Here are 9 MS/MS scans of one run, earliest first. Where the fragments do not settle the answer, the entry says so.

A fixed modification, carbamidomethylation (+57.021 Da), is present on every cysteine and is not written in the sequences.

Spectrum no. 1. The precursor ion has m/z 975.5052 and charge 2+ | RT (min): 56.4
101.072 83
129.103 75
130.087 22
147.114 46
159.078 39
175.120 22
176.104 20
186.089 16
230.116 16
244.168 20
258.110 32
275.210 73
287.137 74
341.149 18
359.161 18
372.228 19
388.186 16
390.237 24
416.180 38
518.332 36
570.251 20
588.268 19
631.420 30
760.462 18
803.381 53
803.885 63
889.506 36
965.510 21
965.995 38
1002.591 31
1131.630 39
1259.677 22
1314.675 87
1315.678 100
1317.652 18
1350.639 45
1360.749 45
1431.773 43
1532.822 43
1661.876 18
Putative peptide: TGQETATQEIEELKDKK isolated at M+2
Probability: 0.99
Close rivals: nothing close
PTMs: none
Molecular formula: C81H138N22O33
Theoretical neutral mass: 1946.9797 Da
Backbone bonds with an ion: 15 of 16
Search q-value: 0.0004
Fragment ions:
immonium Q 101.072
y1-H2O 129.103
y1-NH3 130.087
y1 147.114
b2 159.078
GQ internal 186.089
TQ internal 230.116
QE internal 258.110
y2 275.210
b3 287.137
QET-H2O internal 341.149
QET internal 359.161
y3-H2O 372.228
a4 388.186
y3 390.237
b4 416.180
y4 518.332
b6-H2O 570.251
b6 588.268
y5 631.420
y6 760.462
y7 889.506
p-H2O^2 965.510
p-NH3^2 965.995
y8 1002.591
y9 1131.630
y10 1259.677
y11 1360.749
y12 1431.773
y13 1532.822
y14 1661.876

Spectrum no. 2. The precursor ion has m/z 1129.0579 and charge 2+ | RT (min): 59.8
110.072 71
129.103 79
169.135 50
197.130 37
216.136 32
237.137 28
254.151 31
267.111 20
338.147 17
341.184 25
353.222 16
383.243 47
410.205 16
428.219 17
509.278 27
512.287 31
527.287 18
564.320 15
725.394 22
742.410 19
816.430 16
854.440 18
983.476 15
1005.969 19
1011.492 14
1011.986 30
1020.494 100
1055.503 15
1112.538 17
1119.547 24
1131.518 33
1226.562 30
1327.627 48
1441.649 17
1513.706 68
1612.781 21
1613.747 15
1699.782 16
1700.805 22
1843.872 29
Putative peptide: SKPVGSSVWTNEEENVEHVK isolated at M+2
Probability: 0.99
Close rivals: nothing close
PTMs: none
Molecular formula: C97H151N27O35
Theoretical neutral mass: 2254.0866 Da
Backbone bonds with an ion: 13 of 19
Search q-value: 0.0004
Fragment ions:
immonium H 110.072
y1-H2O 129.103
PV-CO internal 169.135
PV internal 197.130
b2 216.136
HV internal 237.137
PVG internal 254.151
EH internal 267.111
PVGS internal 341.184
y3 383.243
PVGSS internal 428.219
y4 512.287
PVGSSV internal 527.287
y6 725.394
b8 742.410
y7 854.440
y8 983.476
y18-H2O^2 1011.492
y18-NH3^2 1011.986
y18^2 1020.494
y9 1112.538
p-NH3^2 1119.547
y10 1226.562
y11 1327.627
y12 1513.706
y13 1612.781
y14 1699.782
y16 1843.872

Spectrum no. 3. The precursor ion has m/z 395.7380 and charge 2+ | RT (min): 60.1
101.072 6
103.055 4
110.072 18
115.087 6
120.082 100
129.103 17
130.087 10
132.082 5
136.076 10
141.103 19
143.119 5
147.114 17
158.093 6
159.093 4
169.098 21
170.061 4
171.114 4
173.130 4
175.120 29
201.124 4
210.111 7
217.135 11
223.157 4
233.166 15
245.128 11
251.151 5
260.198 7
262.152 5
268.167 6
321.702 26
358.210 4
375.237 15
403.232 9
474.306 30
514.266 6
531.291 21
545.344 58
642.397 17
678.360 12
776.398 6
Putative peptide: FPAVLSR isolated at M+1
Probability: 0.99
Close rivals: nothing close
PTMs: none
Molecular formula: C37H60N10O9
Theoretical neutral mass: 788.4545 Da
Backbone bonds with an ion: 6 of 6
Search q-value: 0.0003
Fragment ions:
immonium F 120.082
PA-CO internal 141.103
AV-CO internal 143.119
y1-NH3 158.093
PA internal 169.098
AV internal 171.114
LS-CO internal 173.130
y1 175.120
LS internal 201.124
a2 217.135
b2 245.128
y2 262.152
PAV internal 268.167
y6^2 321.702
y3-NH3 358.210
y3 375.237
y4 474.306
y5 545.344
y6 642.397

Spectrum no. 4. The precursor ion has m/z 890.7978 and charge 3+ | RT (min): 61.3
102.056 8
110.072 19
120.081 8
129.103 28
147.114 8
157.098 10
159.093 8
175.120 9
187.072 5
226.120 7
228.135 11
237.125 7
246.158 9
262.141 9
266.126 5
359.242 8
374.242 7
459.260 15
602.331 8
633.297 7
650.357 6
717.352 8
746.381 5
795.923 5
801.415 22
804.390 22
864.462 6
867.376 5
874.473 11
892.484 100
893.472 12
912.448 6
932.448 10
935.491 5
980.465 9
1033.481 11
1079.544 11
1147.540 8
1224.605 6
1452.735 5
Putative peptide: GVAADLSHINTPAVVTGHQPANKEDK isolated at M+1
Probability: 0.90
Close rivals: nothing close
PTMs: none
Molecular formula: C114H185N35O39
Theoretical neutral mass: 2668.3569 Da
Backbone bonds with an ion: 8 of 25
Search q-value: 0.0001
Fragment ions:
immonium E 102.056
immonium H 110.072
a2 129.103
y1 147.114
b2 157.098
b3 228.135
y2 262.141
y15^2 795.923
y7 801.415
b9 864.462
y8-NH3 912.448
b11 1079.544
y11 1224.605

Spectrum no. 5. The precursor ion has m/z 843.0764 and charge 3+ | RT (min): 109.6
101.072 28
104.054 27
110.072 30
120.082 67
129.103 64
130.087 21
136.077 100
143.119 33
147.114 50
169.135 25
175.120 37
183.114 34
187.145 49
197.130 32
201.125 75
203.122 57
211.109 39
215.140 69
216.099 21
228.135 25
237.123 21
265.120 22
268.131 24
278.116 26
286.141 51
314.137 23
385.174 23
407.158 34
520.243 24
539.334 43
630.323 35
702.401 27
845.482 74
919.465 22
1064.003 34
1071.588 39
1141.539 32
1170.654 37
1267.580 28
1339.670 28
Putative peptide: EVGIPTDAYFAVDDIKNDGSAAEK isolated at M+2
Probability: 0.60
Close rivals: another sequence or form (0.40)
Fragment ions:
immonium F 120.082
y1-H2O 129.103
y1-NH3 130.087
immonium Y 136.077
y1 147.114
a2 201.125
b2-H2O 211.109
GSA internal 216.099
b3-H2O 268.131
b3 286.141
PTD internal 314.137
PTDA internal 385.174
y9 919.465
y20^2 1064.003

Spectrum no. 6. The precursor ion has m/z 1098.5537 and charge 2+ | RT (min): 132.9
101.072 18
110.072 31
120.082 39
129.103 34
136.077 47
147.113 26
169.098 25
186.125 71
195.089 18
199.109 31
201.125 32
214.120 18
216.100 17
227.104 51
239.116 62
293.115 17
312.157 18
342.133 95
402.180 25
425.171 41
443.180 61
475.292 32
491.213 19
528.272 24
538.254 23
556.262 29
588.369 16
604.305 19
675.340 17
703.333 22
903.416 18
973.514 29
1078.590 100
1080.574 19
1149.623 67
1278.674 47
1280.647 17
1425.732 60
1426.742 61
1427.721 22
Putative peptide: NVPEDTLFEAPTYEISQIK isolated at M+2
Probability: 0.85
Close rivals: N[+0.9840]VPEDTLFEAPTYEISQIK isolated at M+1 (0.05)
The extra dalton could be deamidation or an isotope peak.
PTMs: none
Molecular formula: C99H152N22O34
Theoretical neutral mass: 2193.0841 Da
Backbone bonds with an ion: 8 of 18
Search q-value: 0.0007
Fragment ions, taking the likeliest candidate:
immonium Q 101.072
immonium F 120.082
y1-H2O 129.103
immonium Y 136.077
y1 147.113
a2 186.125
b2 214.120
PED internal 342.133
PEDT internal 443.180
y4 475.292
PTYE internal 491.213
PEDTL internal 556.262
y5 588.369
PTYEI internal 604.305
PEDTLF internal 703.333
y9 1078.590
y10 1149.623
y11 1278.674
y12 1425.732
y12+i 1426.742

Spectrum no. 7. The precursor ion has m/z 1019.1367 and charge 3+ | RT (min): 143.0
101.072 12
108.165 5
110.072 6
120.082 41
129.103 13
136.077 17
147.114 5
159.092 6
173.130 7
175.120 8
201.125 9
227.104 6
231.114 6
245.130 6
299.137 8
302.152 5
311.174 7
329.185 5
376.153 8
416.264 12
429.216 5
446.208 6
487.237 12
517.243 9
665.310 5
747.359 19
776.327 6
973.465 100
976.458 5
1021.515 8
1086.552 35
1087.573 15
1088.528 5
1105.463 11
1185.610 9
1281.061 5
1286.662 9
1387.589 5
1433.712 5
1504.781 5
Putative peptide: LSQYGDDYYPSN[+0.9840]FAFTVIPESEDQLR
Probability: 0.85
Close rivals: another sequence or form (0.15)
PTMs: deamidation on N12
Molecular formula: C138H195N31O48
Theoretical neutral mass: 3054.3771 Da
Backbone bonds with an ion: 12 of 25
Fragment ions:
immonium Q 101.072
immonium F 120.082
immonium Y 136.077
a2 173.130
y1 175.120
b2 201.125
PE internal 227.104
b3-H2O 311.174
b3 329.185
y3 416.264
y8^2 487.237
y6 747.359
y8 973.465
y9 1086.552
b9 1105.463
y10 1185.610
y11 1286.662
y12 1433.712
y13 1504.781

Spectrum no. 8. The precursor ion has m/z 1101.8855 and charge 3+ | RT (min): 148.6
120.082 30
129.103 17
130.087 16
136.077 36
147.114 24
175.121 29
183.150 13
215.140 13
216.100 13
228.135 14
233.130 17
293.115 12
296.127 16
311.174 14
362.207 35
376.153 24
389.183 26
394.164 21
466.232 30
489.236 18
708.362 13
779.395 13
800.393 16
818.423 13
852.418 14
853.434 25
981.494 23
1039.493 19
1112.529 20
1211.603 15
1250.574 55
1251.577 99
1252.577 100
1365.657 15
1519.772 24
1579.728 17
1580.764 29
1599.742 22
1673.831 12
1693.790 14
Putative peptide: LPGPSVDKPNVYEFGTPYQVMYDDLISQK isolated at M+3
Probability: 0.85
Close rivals: another sequence or form (0.15)
PTMs: none
Molecular formula: C151H226N34O47S
Theoretical neutral mass: 3299.6060 Da
Backbone bonds with an ion: 7 of 28
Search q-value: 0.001
Fragment ions:
immonium F 120.082
y1-H2O 129.103
y1-NH3 130.087
immonium Y 136.077
y1 147.114
a2 183.150
PNV internal 311.174
y3 362.207
PYQ internal 389.183
y13^2 800.393
y7 818.423
y8 981.494
y9 1112.529
y10 1211.603

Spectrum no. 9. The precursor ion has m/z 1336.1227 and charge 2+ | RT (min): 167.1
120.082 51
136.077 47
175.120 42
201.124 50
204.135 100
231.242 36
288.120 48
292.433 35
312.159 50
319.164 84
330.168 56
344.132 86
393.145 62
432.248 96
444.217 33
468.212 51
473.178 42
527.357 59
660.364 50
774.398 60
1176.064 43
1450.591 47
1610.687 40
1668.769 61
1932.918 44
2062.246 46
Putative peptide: LSEAPMDEESSYIQDSLNDILDGK isolated at M+2
Probability: 0.90
Close rivals: nothing close
PTMs: none
Molecular formula: C112H177N27O46S
Theoretical neutral mass: 2668.2062 Da
Backbone bonds with an ion: 7 of 23
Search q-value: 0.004
Fragment ions:
immonium Y 136.077
b2 201.124
y2 204.135
SEA internal 288.120
b3-H2O 312.159
y3 319.164
b3 330.168
PMD internal 344.132
y4 432.248
y6 660.364
y7 774.398

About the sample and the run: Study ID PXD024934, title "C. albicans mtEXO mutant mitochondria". The sample originates from Candida albicans. Experimental condition: material: isolated mitochondria; extract: FASP trypsin digest. Protein cleavage by trypsin. Run on LTQ Orbitrap Elite, fragmented with HCD.